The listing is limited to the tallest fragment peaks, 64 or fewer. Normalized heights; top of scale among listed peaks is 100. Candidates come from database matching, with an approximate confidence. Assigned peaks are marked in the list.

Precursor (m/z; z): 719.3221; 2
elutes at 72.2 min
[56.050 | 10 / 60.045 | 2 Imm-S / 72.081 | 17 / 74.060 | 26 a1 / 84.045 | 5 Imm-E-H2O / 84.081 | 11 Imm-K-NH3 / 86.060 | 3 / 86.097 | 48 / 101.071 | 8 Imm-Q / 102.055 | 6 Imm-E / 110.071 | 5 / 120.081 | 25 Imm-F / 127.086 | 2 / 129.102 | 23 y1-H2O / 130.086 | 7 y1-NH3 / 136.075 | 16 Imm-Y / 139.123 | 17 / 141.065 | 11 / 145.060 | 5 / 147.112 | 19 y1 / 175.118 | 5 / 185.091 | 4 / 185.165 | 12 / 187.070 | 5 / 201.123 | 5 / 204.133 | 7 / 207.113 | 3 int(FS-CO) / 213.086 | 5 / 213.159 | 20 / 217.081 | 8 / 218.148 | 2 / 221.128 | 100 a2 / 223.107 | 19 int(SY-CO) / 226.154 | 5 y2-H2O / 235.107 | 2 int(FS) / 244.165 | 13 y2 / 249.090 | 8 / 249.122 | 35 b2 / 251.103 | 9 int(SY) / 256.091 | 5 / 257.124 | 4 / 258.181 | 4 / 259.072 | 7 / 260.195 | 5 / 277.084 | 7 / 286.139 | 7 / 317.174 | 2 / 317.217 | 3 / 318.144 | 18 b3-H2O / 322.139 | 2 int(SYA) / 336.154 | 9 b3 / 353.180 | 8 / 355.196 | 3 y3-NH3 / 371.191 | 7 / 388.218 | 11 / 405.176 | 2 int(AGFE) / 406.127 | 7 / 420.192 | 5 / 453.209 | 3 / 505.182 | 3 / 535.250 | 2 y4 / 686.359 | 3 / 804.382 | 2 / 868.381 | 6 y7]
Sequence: TFSYAGFEM(diox)QPK
Confidence in the match: 90%
Mods: dioxidation on M9
Bond coverage: 6 of 11
Source protein: T-complex protein 1 subunit eta (CCT7, Q99832)

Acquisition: The sample comes from Homo sapiens. SH-SY5Y pellets lysed in urea/thiourea/C7BzO, reduced (TCEP), acrylamide-alkylated, trypsin digested, C18 cleaned; pooled digest reacted with tyrosinase (borate, ascorbate, hydroxylamine, 30 °C 4 h), 3 kDa filtered; nanoLC C18 140 min, Q Exactive Plus DDA top12. Sample details: strain: SH-SY5Y; material: cell lysate tryptic digest (pooled, untreated cells); treatment: tyrosinase conversion; dose: tyrosinase:peptide 2:1. Proteins were digested with trypsin.